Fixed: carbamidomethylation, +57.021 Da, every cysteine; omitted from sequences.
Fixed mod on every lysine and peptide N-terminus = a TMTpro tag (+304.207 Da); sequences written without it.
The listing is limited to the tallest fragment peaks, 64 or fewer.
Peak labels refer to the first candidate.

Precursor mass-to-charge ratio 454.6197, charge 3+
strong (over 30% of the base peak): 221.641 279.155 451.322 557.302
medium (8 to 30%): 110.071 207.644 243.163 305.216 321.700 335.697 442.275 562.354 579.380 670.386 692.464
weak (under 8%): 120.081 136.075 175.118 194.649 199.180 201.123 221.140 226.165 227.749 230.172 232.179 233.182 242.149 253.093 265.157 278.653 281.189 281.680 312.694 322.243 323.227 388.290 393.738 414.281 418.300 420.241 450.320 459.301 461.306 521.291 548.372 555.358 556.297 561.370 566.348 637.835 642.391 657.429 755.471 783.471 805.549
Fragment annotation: Imm-H (110.071); b1^2 (221.641); y1^2 (226.165); y3-NH3^2 (281.680); tag ion (305.216); a1 (414.281); b1 (442.275); y1 (451.322); b2 (555.358); y3-H2O (561.370); y3-NH3 (562.354); y3 (579.380); b4 (783.471)
Peptide call: HLVEAGK
Reliability: high, 85%
Modified residues: only the fixed ones | Calculated monoisotopic mass: 1360.8324 Da | Precursor error: +3.6 ppm | Explained intensity: 37% | Protein's organism: Homo sapiens | Observed mass: 1360.837 Da

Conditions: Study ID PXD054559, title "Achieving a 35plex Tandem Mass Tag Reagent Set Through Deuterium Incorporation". The sample comes from Homo sapiens. Recorded for this sample: material: cells. For digestion, trypsin was used. Precursors were fragmented using HCD.